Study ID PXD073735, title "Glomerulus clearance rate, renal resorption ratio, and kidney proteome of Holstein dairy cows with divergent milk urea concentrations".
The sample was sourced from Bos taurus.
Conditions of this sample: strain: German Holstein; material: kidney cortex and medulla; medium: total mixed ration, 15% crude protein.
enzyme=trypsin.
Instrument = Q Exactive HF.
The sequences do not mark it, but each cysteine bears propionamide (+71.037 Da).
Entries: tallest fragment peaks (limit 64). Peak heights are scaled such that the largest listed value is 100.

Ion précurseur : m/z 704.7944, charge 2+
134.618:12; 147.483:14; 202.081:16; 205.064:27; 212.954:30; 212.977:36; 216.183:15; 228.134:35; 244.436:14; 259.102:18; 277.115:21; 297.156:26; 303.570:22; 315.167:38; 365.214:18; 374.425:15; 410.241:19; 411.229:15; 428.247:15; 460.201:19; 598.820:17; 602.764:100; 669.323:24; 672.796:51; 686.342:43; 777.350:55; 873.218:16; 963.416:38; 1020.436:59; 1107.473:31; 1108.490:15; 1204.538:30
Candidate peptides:
#1 M(ox)GPSGGEGLECER (probable)
PTMs: oxidation on M1
Elemental formula: C54H89N17O23S2
Matched intensity: 47%
From protein: LIM and SH3 domain protein 1 (LASP1, Q3B7M5)
Precursor neutral mass: 1407.574 Da
Order not fixed by the main ion series: M1-G2, G6-E7, G8-R13
Marked peaks:
777.350,y6
963.416,y8
1020.436,y9
1107.473,y10
1204.538,y11
602.764,y11++
205.064,b2
460.201,y3-H2O
672.796,prec-CH4SO++
202.081,int(SGG)